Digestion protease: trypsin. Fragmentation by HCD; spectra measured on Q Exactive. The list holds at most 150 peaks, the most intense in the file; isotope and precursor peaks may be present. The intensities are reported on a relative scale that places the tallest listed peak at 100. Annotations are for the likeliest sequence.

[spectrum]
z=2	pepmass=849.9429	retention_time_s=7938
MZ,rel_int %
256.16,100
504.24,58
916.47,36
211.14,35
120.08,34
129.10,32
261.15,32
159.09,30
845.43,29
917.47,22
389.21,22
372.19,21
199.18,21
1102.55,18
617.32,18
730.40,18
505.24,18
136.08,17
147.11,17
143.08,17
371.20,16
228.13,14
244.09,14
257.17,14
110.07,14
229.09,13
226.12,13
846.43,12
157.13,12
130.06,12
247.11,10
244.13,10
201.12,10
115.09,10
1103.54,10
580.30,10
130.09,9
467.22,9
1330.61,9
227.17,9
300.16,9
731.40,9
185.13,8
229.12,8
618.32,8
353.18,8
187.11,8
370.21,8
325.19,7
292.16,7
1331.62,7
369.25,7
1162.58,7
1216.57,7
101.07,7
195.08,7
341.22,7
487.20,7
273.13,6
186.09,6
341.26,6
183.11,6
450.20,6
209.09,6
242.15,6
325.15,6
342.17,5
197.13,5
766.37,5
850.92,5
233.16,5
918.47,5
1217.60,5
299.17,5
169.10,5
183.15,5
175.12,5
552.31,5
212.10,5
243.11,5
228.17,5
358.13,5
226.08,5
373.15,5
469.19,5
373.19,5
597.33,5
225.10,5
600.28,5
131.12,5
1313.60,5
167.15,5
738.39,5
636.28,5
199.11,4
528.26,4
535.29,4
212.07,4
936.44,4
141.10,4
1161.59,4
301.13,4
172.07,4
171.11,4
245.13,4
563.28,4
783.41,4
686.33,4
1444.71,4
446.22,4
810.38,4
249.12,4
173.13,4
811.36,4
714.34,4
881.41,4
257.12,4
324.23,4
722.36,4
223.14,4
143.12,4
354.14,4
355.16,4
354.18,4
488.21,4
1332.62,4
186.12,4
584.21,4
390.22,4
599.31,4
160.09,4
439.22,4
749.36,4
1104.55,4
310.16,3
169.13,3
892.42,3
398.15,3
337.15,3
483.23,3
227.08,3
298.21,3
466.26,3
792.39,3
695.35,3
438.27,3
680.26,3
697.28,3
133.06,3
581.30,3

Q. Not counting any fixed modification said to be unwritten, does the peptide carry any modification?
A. Negative.

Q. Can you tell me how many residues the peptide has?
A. 15 residues long.

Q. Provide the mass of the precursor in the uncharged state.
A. By the relation M = (m/z − 1.00728) × 2, M is 1697.871 Da.

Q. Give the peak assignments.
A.
y1 +K: 147.11
y2 +N: 261.15
y3 +Q: 389.21
y4 +D: 504.24
y5 +I: 617.32
y6 +L: 730.40
y7 +D: 845.43
y8 +A: 916.47
y9 +W: 1102.55
y12(2+) +LNN: 722.36
b2 +AA: 143.08
b3 +I: 256.16
b4 +L: 369.25
b6 +NN: 597.33
b7 +W: 783.41
y1-H2O: 129.10
y1-NH3: 130.09
y2-NH3: 244.13
y3-H2O: 371.20
y3-NH3: 372.19
y5-H2O: 599.31
y10-NH3(2+): 600.28
y11-NH3: 1313.60
b5-NH3: 466.26
b6-NH3: 580.30
a2: 115.09
a3: 228.17
a4: 341.26
internal-AI-CO: 157.13
internal-AI: 185.13
internal-IL-CO: 199.18
internal-DL-CO: 201.12
internal-IL: 227.17
internal-LN: 228.13
internal-NN: 229.09
internal-DL: 229.12
internal-QN: 243.11
internal-DQ: 244.09
internal-NW-CO: 273.13
internal-AIL: 298.21
internal-ADL: 300.16
internal-NW: 301.13
internal-ILN: 341.22
internal-DQN: 358.13
internal-WAD: 373.15
immonium Q: 101.07
immonium W: 159.09
immonium W isotope: 160.09
y2-NH3 isotope: 245.13
b3 isotope: 257.17
y3-NH3 isotope: 373.19
y3 isotope: 390.22
y4 isotope: 505.24
b6-NH3 isotope: 581.30
y5 isotope: 618.32
y6 isotope: 731.40
y8 isotope: 917.47
y8 2nd isotope: 918.47

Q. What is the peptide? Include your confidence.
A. AAILNNWADLIDQNK
P(correct): 99%
Alternatives: nothing close

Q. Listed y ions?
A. y1, y2, y3, y4, y5, y6, y7, y8, y9 and y12.

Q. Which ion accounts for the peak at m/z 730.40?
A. m/z 730.40 is due to y6, that is, the last 6 residues (LIDQNK), charge 1+.

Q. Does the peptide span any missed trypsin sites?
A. Missed cleavages: none.

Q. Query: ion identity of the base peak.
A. m/z 256.16: b3, the first 3 residues (AAI), charge 1+.